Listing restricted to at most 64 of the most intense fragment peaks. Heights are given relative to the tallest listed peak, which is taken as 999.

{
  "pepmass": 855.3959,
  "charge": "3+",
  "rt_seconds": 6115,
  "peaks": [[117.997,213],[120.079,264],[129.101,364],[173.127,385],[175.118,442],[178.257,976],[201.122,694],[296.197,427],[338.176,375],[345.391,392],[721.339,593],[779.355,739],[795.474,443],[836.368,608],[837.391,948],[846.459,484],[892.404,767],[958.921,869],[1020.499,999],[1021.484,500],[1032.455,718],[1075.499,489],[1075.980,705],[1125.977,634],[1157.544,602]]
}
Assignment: LSITSFDQDVDDAHAIDQMTWR (0.90)
PTMs: none | Share of listed intensity explained: 37% | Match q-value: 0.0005 | Measured neutral mass: 2563.166 Da
Peak identities:
y1 175.118
y5 721.339
y6 836.368
y9 1157.544
y13 2+ 779.355
y19 2+ 1125.977
b2 201.122
b3-H2O 296.197
a2 173.127
Imm-F 120.079

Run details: Recorded for this sample: organism: Saccharomyces cerevisiae. Enzymatic digestion was performed using trypsin. The spectra were recorded with HCD fragmentation.